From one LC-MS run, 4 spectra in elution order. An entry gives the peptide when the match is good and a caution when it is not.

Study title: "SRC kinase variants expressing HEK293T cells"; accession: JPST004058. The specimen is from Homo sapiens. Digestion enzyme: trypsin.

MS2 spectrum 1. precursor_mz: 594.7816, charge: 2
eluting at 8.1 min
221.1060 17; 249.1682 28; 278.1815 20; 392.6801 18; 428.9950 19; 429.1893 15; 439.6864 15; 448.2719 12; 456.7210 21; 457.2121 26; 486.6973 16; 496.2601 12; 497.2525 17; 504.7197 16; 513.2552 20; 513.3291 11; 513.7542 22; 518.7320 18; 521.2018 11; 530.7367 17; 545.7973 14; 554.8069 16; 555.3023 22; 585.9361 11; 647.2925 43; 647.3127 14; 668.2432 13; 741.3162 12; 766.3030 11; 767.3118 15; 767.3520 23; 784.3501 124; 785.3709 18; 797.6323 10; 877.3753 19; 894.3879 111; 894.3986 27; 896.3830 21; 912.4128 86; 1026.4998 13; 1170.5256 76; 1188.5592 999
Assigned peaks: 647.2925 -> y4 | 784.3501 -> y5 +H | 392.6801 -> y5++ | 912.4128 -> y6 +Q | 513.2552 -> y7++ +I | 894.3986 -> y6-H2O | 545.7973 -> prec-H3PO4++ | 1188.5592 -> prec | 513.7542 -> y7++ M+1
Sequences that fit: {"YIQHTY(ph)RK": "very high, 98%"}
Theoretical neutral mass: 1187.5489 Da
Backbone bonds with an ion: 4 of 7
Stretches of unproven order: T5-K8

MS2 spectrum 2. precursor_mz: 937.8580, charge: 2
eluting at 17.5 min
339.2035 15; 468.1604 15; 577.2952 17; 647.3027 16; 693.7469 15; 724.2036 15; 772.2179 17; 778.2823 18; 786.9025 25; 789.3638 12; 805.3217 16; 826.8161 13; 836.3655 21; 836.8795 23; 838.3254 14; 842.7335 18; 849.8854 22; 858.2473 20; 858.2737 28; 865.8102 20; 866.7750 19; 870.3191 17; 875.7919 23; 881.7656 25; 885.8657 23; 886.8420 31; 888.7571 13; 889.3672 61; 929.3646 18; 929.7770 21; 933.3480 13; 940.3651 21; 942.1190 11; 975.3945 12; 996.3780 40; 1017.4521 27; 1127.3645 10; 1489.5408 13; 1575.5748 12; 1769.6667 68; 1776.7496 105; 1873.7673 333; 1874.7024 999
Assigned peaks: 1017.4521 -> y10 | 468.1604 -> b4 | 858.2473 -> b6 +FY(ph) | 1127.3645 -> b9 +PDG | 1874.7024 -> prec
Sequences that fit: {"GRSS(ph)FY(ph)PDGGDQETAK": "very low, 20%", "GRS(ph)SFY(ph)PDGGDQETAK": "very low, 10%"}
Localization is not certain.

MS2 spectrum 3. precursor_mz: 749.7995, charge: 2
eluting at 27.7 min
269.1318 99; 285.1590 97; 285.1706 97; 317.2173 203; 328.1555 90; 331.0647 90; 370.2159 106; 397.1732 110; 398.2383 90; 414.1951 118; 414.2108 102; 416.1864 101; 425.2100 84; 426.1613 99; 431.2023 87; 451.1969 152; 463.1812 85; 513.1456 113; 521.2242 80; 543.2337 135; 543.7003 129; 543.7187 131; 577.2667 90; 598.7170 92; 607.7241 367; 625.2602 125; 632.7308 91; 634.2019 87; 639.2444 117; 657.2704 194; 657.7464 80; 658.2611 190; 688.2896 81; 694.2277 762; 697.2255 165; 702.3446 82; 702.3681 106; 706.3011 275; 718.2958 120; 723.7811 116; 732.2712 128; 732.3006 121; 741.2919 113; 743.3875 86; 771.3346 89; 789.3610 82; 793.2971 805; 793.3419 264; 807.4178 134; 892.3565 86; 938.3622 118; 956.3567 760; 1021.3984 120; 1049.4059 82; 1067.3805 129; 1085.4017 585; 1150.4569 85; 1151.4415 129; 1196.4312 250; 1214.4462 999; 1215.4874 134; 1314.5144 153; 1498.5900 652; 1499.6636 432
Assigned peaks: 451.1969 -> y3 +EM(ox)R | 694.2277 -> y4 +Y(ph) | 793.2971 -> y5 +V | 956.3567 -> y6 +Y | 1085.4017 -> y7 +E | 1214.4462 -> y8 +E | 607.7241 -> y8++ | 657.2704 -> y9++ +V | 285.1590 -> b3 +NAV | 414.1951 -> b4 +E | 543.2337 -> b5 +E | 706.3011 -> b6 +Y | 892.3565 -> y6-CH4SO | 938.3622 -> y6-H2O | 1021.3984 -> y7-CH4SO | 1067.3805 -> y7-H2O | 1196.4312 -> y8-H2O | 598.7170 -> y8-H2O++ | 625.2602 -> y9-CH4SO++ | 397.1732 -> b4-NH3 | 688.2896 -> b6-H2O | 741.2919 -> prec-NH3++ | 1498.5900 -> prec | 521.2242 -> int. VEEY
Sequences that fit: {"NAVEEYVY(ph)EM(ox)R": "very high, 99%"}
Theoretical neutral mass: 1497.5847 Da
Backbone bonds with an ion: 7 of 10
Stretches of unproven order: N1-A2, E9-R11

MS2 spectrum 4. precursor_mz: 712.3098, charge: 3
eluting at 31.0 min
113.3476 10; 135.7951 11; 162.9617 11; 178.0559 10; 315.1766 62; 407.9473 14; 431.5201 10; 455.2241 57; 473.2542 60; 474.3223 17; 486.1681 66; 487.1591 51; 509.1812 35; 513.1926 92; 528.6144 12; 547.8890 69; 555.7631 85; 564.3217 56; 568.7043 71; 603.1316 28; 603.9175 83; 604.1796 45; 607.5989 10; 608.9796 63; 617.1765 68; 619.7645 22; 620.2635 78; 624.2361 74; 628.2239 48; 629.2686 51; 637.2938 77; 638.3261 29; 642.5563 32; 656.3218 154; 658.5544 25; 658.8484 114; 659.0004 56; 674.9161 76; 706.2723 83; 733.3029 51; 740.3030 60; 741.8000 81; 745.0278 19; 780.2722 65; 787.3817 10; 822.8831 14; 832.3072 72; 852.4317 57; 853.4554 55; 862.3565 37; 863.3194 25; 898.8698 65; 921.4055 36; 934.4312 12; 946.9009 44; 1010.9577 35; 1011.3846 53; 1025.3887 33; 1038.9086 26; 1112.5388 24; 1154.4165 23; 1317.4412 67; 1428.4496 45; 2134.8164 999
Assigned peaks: 1025.3887 -> y7 | 513.1926 -> y7++ | 1154.4165 -> y8 +E | 740.3030 -> y11++ +PVE | 656.3218 -> b6 | 852.4317 -> b8 +PV | 555.7631 -> b10++ +EE | 637.2938 -> b11++ +Y | 568.7043 -> y8-H2O++
Sequences that fit: {"DKPSVEPVEEYDY(ph)EDLK": "moderate, 80%", "DKPSVEPVEEY(ph)DYEDLK": "very low, 5%"}
Localization is not certain.